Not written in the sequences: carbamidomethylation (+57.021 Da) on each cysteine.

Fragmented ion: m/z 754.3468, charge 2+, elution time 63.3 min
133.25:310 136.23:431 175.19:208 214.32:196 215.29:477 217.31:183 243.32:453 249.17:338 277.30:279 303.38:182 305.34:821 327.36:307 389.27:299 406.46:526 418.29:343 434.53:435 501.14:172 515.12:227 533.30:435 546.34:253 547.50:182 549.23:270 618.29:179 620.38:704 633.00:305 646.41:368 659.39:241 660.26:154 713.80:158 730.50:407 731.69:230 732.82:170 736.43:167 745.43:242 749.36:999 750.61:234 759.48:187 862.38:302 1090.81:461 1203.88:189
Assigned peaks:
175.19 y1+
303.38 y2+
434.53 y3+
549.23 y4+
620.38 y5+
749.36 y6+
862.38 y7+
1090.81 y9+
1203.88 y10+
305.34 b3+
418.29 b4+
533.30 b5+
646.41 b6+
759.48 b7+
515.12 b5-H2O+
277.30 a3+
618.29 a6+
745.43 precursor-H2O++
Candidates:
1. SGCLDLLEADMQR, 99%
PTMs: only the fixed ones
Elemental formula: C60H102N18O23S2
Monoisotopic mass: 1506.6807 Da
Precursor error: -1.1 ppm
Intensity explained: 52%
Backbone bonds with an ion: 10 of 12
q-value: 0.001
From protein: Regulator of G-protein signaling 9-binding protein (Rgs9bp, Q148R9)
Protein's organism: Mus musculus
Neutral mass: 1506.679 Da
Cleavage: one end was not made by the enzyme
Residues the ladder does not order: S1-C3

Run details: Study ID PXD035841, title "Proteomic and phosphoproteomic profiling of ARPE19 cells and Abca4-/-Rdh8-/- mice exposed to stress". The study's record names Homo sapiens and Mus musculus. Sample conditions: genotype: Abca4-/-Rdh8-/- double knockout; material: retina. Digestion protease: trypsin. The fragmentation method was HCD, and the measurements were made on Orbitrap Fusion Lumos. Expect fragment mass errors of up to 0.5 m/z.